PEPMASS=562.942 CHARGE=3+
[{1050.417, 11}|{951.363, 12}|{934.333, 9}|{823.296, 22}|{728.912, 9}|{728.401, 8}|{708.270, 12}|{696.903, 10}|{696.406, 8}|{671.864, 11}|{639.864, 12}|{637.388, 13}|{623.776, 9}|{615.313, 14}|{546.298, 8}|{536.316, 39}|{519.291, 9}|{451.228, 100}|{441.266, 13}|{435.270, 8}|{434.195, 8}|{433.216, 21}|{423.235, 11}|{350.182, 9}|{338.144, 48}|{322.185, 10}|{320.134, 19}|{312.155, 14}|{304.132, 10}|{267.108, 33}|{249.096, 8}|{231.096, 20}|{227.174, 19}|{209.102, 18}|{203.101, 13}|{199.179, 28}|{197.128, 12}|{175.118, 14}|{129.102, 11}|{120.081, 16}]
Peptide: IIVDPVVQDC(cam)NGSDR
Match probability: 99%
Mods: carbamidomethylation on C10 | Monoisotopic mass: 1685.8043 Da | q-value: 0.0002 | From protein: RNA-directed RNA polymerase (ego-1, G5EBQ3) | Position in protein: 225-239 | Neutral mass: 1685.804 Da | Order not fixed by the main ion series: V3-D4, P5-V6, C10-N11, G12-D14
Peak annotations: 175.118 (y(1)), 199.179 (a(2)), 227.174 (b(2)), 312.155 (internal-VDP), 434.195 (y(4)), 441.266 (b(4)), 623.776 (y(11) 2+), 637.388 (b(6)), 708.270 (y(6)), 823.296 (y(7)), 934.333 (y(8)-NH3), 951.363 (y(8)), 1050.417 (y(9))

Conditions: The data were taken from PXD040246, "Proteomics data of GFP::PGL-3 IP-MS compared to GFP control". The analysed material came from Caenorhabditis elegans. Sample details: material: embryos; treatment: heat stress (26 °C); extract: GFP-Trap immunoprecipitation. Cleavage enzyme: trypsin. Precursors were fragmented using HCD; instrument: Orbitrap Exploris 480.